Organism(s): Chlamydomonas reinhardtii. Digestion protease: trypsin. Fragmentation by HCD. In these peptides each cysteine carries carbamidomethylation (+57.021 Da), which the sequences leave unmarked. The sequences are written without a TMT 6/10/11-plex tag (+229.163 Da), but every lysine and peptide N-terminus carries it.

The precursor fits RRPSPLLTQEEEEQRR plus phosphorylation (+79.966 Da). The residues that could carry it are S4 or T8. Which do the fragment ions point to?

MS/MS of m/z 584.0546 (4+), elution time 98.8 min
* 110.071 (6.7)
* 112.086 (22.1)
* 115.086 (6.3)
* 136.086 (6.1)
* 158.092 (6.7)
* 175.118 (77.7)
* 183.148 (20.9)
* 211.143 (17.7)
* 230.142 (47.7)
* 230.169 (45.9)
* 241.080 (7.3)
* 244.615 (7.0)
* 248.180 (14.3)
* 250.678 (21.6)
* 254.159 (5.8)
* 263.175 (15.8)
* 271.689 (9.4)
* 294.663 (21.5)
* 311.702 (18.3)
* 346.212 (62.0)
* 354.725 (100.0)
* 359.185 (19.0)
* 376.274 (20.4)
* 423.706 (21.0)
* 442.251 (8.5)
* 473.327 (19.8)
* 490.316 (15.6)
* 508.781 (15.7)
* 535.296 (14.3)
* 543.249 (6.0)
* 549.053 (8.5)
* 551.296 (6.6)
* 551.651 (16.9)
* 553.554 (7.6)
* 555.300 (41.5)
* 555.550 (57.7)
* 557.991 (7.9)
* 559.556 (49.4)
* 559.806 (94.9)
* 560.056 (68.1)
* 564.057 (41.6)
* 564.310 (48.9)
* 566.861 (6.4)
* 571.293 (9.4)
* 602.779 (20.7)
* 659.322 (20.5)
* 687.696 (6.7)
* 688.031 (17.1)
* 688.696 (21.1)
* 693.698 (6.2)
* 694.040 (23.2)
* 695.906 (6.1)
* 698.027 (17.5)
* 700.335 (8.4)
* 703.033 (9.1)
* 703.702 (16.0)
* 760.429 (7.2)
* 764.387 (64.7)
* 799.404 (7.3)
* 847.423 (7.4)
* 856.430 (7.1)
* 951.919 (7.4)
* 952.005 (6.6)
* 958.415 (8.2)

On the basis of y9++ at 602.779, y10++ at 659.322 and y12++ at 764.387, the site that fits is S4, not T8. The site of modification is S4; the peptide is RRPS[+79.9663]PLLTQEEEEQRR.

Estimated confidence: almost certain
Annotated peaks:
  112.086 immonium R-NH3
  158.092 y1-NH3
  175.118 y1
  230.142 y3++
  230.169 cleaved tag
  263.175 b2-NH3++
  271.689 b2++
  294.663 y4++
  311.702 b3-NH3++
  354.725 b4-H3PO4++
  359.185 y5++
  423.706 y6++
  442.251 y3-NH3
  508.781 b6++
  543.249 y8-H2O++
  559.556 p-H3PO4++++
  559.806 p-H3PO4++++ isotope
  560.056 p-H3PO4++++ 2nd isotope
  566.861 b8-H3PO4++
  571.293 y4-NH3
  602.779 y9++
  659.322 y10++
  700.335 y5-NH3
  764.387 y12++
  847.423 y14-H3PO4++
  958.415 y7-NH3